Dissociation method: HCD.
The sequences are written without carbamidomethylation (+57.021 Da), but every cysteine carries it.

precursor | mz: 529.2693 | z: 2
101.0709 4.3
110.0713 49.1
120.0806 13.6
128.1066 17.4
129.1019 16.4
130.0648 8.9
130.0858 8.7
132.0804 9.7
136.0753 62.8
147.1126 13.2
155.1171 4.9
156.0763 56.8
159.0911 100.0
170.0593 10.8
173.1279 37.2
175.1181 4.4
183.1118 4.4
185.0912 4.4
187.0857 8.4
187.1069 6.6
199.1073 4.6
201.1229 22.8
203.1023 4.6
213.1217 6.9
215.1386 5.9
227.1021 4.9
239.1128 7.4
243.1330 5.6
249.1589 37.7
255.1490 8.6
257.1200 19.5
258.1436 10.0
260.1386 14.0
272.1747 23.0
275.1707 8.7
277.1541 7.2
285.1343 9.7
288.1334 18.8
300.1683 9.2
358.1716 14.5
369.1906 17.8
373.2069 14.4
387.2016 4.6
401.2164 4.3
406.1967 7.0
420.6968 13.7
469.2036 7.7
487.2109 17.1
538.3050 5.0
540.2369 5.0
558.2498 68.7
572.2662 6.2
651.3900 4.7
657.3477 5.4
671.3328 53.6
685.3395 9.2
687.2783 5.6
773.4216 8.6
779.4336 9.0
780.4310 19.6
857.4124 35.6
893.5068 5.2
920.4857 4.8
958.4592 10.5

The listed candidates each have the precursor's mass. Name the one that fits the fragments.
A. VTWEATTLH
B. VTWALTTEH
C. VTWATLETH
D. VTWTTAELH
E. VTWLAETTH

The answer is VTWLAETTH, option E. The b and y ions that match come to 6 for A, 8 for B, 7 for C, 6 for D and 10 for E.

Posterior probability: 0.99
Annotation:
y1 +H: 156.0763
y2 +T: 257.1200
y3 +T: 358.1716
y4 +E: 487.2109
y5 +A: 558.2498
y6 +L: 671.3328
y7 +W: 857.4124
y8 +T: 958.4592
b2 +VT: 201.1229
b3 +W: 387.2016
y2-H2O: 239.1128
y4-H2O: 469.2036
y5-H2O: 540.2369
b2-H2O: 183.1118
b3-H2O: 369.1906
a2: 173.1279
int. TT-H2O: 185.0912
int. TT: 203.1023
int. TW-CO: 260.1386
int. WL-CO: 272.1747
int. TW: 288.1334
int. WL: 300.1683
int. TWL: 401.2164
imm H: 110.0713
imm W: 159.0911